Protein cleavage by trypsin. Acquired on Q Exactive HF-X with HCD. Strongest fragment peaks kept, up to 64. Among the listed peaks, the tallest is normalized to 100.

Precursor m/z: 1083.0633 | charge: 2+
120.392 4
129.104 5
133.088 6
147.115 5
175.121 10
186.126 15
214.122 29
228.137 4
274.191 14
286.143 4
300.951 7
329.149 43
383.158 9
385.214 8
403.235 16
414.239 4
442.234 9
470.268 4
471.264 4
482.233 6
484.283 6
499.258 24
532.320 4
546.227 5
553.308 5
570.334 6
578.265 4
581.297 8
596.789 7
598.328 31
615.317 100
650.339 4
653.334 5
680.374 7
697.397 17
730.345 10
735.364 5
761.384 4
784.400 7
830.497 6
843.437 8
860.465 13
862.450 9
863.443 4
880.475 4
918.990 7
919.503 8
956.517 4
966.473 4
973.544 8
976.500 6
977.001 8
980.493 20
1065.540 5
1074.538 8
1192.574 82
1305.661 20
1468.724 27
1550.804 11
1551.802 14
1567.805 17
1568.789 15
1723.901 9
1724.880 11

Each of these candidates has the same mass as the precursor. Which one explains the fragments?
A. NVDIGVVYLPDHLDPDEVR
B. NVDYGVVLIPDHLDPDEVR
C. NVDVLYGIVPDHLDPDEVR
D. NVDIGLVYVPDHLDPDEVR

Select A (NVDIGVVYLPDHLDPDEVR).

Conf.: 0.99
Peak identities: y1 at 175.121 | y2 at 274.191 | y3 at 403.235 | y5 at 615.317 | y6 at 730.345 | y7 at 843.437 | y8 at 980.493 | y10 at 1192.574 | y10^2+ at 596.789 | y11 at 1305.661 | y11^2+ at 653.334 | y12 at 1468.724 | y13 at 1567.805 | y13^2+ at 784.400 | y15 at 1723.901 | y15^2+ at 862.450 | y16^2+ at 918.990 | y17^2+ at 976.500 | b2 at 214.122 | b3 at 329.149 | b4 at 442.234 | b5 at 499.258 | b6 at 598.328 | b7 at 697.397 | b8 at 860.465 | b9 at 973.544 | b14 at 1550.804 | b5-NH3 at 482.233 | b6-NH3 at 581.297 | b7-NH3 at 680.374 | b9-NH3 at 956.517 | a2 at 186.126 | a4 at 414.239 | a5 at 471.264 | a6 at 570.334 | p-NH3^2+ at 1074.538 | internal-DIG at 286.143 | internal-VDIG at 385.214 | internal-PDHLD at 578.265 | y17^2+ iso1 at 977.001 | b14 iso1 at 1551.802